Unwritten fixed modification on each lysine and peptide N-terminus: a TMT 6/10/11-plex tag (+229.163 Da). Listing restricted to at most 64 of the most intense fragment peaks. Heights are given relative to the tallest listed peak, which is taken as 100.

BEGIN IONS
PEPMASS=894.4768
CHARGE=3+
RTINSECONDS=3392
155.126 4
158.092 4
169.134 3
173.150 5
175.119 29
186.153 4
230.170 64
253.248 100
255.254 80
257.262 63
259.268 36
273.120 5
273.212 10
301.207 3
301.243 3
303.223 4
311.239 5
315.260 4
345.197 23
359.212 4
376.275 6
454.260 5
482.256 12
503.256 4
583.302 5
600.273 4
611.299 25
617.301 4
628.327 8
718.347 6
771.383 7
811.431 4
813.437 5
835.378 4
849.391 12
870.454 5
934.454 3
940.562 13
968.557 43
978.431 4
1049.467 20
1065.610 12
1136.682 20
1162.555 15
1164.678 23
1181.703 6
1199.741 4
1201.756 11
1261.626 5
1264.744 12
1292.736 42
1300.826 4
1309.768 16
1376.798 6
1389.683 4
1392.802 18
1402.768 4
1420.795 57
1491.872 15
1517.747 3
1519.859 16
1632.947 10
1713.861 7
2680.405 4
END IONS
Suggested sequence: DHEKPVQQVIAEMTNGGVDR
Assignment confidence: medium, 70%
Not ruled out: EHDKPVQQVIAEMTNGGVDR (very low, 25%)
The fragments do not clearly separate these candidates.
Observed mass: 2680.409 Da
Peak annotations for the first candidate:
y1+ 175.119
y5+ 503.256
y6+ 617.301
y7+ 718.347
y8+ 849.391
y9+ 978.431
y10+ 1049.467
y11+ 1162.555
y12+ 1261.626
y13+ 1389.683
y14+ 1517.747
y16+ 1713.861
b1+ 345.197
b2+ 482.256
b3+ 611.299
b4+ 968.557
b5+ 1065.610
b6+ 1164.678
b7+ 1292.736
b8+ 1420.795
b9+ 1519.859
b10+ 1632.947
y1-NH3+ 158.092
y2-NH3+ 273.120
y6-NH3+ 600.273
a2+ 454.260
a3+ 583.302
a4+ 940.562
a6+ 1136.682
a7+ 1264.744
a8+ 1392.802
a9+ 1491.872
intact tag 230.170

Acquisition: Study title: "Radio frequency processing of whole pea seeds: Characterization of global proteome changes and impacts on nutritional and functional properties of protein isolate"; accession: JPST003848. The sample was taken from Lathyrus oleraceus subsp. oleraceus. Recorded for this sample: material: seed protein isolate. enzyme=trypsin. Measured on Q Exactive.